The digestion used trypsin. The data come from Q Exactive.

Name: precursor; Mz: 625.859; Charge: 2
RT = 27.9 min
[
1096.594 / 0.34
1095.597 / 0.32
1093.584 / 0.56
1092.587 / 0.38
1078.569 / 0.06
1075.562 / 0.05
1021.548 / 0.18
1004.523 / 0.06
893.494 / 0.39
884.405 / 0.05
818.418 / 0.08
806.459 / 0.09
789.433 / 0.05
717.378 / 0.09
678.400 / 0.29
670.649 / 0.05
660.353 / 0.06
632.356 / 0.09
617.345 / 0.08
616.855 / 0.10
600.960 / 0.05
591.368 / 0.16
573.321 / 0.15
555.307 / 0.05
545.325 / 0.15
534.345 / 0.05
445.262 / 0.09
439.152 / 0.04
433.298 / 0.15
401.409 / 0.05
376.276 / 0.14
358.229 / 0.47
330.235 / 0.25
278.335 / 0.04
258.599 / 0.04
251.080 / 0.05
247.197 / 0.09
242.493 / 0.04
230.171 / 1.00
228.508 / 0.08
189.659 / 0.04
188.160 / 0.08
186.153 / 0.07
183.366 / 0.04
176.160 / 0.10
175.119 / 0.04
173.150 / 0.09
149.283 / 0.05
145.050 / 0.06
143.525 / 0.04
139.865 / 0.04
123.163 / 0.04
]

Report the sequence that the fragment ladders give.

The precursor, m/z 625.859 with charge state 2+, has neutral mass 1249.703 Da.

y series, C-terminal residue first, counted from water plus a proton (19.018):
y1 376.276: +357.258 = K(+229.16)
y2 433.298: +57.022 = G
y3 534.345: +101.047 = T
y4 591.368: +57.023 = G
y5 678.400: +87.032 = S
y6 806.459: +128.059 = Q
y7 893.494: +87.035 = S
End of the y ladder to MH+: 357.22 = Q with the terminal +229.16

b series read N-terminus first; origin at a proton (1.007):
b1 358.229: +357.222 = Q with the terminal +229.16
b2 445.262: +87.033 = S
b3 573.321: +128.059 = Q
b4 660.353: +87.032 = S
b5 717.378: +57.025 = G
b6 818.418: +101.040 = T
Interval from the last b ion to the full peptide (MH+ less H2O): 414.28 = maybe G + K(+229.16); order not shown

The assignment is (tmt)-QSQSGTGK(tmt), and calculation gives its mass as 1249.703 Da.

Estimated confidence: secure
Identified fragments: cleaved tag 230.171, a1 330.235, b1 358.229, y1 376.276, y2 433.298, b2 445.262, y3 534.345, a3 545.325, b3-H2O 555.307, b3 573.321, y4 591.368, p-H2O(2+) 616.855, p-NH3(2+) 617.345, a4 632.356, b4 660.353, y5 678.400, b5 717.378, y6-NH3 789.433, y6 806.459, b6 818.418, y7 893.494